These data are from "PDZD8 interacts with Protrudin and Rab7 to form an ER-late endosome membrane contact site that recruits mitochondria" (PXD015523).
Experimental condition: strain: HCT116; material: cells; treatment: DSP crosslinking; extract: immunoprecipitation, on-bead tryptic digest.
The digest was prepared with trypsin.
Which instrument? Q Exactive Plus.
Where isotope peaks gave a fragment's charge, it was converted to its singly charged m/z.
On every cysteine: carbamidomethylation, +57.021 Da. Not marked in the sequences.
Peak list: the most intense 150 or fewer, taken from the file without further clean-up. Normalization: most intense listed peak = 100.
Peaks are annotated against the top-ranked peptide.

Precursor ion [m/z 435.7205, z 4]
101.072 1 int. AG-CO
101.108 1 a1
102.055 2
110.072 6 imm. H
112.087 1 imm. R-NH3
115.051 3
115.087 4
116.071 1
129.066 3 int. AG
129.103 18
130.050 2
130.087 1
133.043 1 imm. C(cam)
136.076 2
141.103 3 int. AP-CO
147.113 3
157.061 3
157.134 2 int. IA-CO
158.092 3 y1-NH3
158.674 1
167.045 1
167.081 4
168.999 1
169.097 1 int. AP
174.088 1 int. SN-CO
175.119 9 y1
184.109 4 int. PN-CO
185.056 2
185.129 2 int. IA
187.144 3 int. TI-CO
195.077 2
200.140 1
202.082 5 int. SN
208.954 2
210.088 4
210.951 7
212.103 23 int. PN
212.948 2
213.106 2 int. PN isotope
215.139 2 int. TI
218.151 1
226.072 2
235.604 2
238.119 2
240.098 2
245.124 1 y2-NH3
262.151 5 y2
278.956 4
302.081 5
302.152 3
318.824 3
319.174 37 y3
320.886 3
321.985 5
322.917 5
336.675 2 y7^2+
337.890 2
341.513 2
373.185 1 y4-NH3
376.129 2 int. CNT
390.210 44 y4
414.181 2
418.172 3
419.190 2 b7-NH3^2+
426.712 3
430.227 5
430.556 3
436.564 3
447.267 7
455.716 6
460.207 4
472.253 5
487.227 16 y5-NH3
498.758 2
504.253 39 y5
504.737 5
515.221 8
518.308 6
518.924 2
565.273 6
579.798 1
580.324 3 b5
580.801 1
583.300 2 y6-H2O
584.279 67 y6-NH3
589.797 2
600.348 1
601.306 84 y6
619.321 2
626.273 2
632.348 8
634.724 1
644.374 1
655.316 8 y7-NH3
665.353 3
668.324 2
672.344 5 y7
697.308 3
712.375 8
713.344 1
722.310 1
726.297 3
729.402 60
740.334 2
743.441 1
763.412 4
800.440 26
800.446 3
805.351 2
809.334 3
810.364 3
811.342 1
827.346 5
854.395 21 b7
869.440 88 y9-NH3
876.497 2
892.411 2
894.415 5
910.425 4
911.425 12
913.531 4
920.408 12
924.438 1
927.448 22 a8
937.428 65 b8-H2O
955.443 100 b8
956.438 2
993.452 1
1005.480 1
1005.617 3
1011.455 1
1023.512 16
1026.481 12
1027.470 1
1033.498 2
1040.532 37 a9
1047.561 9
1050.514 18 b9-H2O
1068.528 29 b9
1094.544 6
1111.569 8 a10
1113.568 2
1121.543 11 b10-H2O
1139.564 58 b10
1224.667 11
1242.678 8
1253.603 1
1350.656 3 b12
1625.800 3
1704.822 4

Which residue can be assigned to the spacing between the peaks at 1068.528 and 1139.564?
The difference is 71.036, which corresponds to alanine (A), residue mass 71.037.

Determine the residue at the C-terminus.
R, arginine.

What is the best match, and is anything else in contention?
  KSNIHCNTIAPNAGSR, 99%

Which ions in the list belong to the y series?
y1, y2, y3, y4, y5, y6 and y7.

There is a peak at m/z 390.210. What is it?
You are looking at y4 at m/z 390.210, which corresponds to the last 4 residues (AGSR), charge 1+.

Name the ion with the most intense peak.
The m/z 955.443 peak is b8, meaning the first 8 residues (KSNIHCNT), charge 1+.